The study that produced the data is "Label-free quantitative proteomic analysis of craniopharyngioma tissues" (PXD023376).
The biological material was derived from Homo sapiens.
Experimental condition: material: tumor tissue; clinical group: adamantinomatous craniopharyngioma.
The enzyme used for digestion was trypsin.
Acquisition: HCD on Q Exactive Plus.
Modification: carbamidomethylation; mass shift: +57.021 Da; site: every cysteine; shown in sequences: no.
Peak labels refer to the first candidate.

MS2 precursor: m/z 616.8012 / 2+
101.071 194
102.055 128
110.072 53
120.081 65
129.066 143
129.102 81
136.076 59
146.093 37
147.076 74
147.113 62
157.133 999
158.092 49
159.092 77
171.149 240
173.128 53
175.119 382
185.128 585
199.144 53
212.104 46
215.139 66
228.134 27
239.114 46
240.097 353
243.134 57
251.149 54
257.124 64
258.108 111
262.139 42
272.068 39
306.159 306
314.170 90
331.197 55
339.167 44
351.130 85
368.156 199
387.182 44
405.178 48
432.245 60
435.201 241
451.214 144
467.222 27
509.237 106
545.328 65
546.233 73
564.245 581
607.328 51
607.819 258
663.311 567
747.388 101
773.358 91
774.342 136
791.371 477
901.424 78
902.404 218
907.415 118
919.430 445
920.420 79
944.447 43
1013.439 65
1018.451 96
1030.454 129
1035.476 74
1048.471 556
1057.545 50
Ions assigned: 101.07 Q immonium; 102.06 E immonium; 157.13 a(2); 158.09 y(1)-NH3; 175.12 y(1); 185.13 b(2); 215.14 internal LE-CO; 228.13 internal QV; 240.10 internal EQ-H2O; 243.13 internal LE; 257.12 internal QQ; 258.11 internal EQ; 306.16 y(2); 314.17 b(3); 387.18 y(6)-H2O^2; 435.20 y(3); 451.21 y(7)-H2O^2; 546.23 y(4)-H2O; 564.25 y(4); 663.31 y(5); 773.36 y(6)-H2O; 774.34 y(6)-NH3; 791.37 y(6); 901.42 y(7)-H2O; 902.40 y(7)-NH3; 919.43 y(7); 1030.45 y(8)-H2O; 1048.47 y(8)
Plausible peptides:
  ALEQQVEEMR 99%
Molecular formula: C50H85N15O19S
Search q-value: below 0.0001
Protein match: Myosin-10 (MYH10, P35580)
Residues: 1536-1545
Organism: Homo sapiens
Neutral mass: 1231.588 Da
Another precursor seems to contribute: VVQCSDLGLDK, charge 2, m/z 617.31; its peaks: 147.11 y(1); 199.14 b(2); 262.14 y(2); 432.25 y(4); 545.33 y(5); 747.39 y(7); 907.42 y(8); 1035.48 y(9)